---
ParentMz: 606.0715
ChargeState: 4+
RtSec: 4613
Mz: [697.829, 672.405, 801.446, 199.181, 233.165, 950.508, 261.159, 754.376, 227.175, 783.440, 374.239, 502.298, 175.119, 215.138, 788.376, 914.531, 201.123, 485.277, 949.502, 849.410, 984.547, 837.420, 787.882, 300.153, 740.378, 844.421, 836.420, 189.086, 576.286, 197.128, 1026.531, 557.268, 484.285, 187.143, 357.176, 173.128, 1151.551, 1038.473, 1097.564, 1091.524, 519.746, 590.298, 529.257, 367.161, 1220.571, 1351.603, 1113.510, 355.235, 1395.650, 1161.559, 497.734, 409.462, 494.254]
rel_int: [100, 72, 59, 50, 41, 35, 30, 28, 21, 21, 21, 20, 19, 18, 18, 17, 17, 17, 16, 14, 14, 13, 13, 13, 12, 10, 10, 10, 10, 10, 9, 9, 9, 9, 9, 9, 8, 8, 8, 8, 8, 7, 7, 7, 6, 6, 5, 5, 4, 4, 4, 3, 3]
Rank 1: SEALHKEDQIQDILEGLQNLK
P(correct): 0.90
Alternative assignments: none close
Modifications: none; Calculated monoisotopic mass: 2420.2547 Da; Explained intensity: 55%; Cleavages seen: 8 of 20; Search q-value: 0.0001; Protein: Zinc finger protein 292 (Zfp292, Q9Z2U2); Residues: 1806-1826; Observed mass: 2420.257 Da; Order not fixed by the main ion series: S1-Q9, Q11-D12, G16-L17, N19-K21
Assigned peaks:
189.086 → a2
199.181 → int IL-CO
227.175 → int IL
300.153 → int LEG
357.176 → int DQI
374.239 → y3
484.285 → y4-H2O
485.277 → y4-NH3
502.298 → y4
519.746 → b9^2
576.286 → b10^2
672.405 → y6
697.829 → b12^2
754.376 → b13^2
783.440 → y7-H2O
801.446 → y7
914.531 → y8
1038.473 → b9
1151.551 → b10

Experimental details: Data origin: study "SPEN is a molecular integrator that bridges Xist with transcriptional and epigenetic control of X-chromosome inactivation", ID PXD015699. Source organism: Mus musculus. Conditions of this sample: material: nuclear extract; extract: GFP-trap immunoprecipitate. Proteolysis: trypsin. Recorded with HCD fragmentation (instrument: Q Exactive HF-X).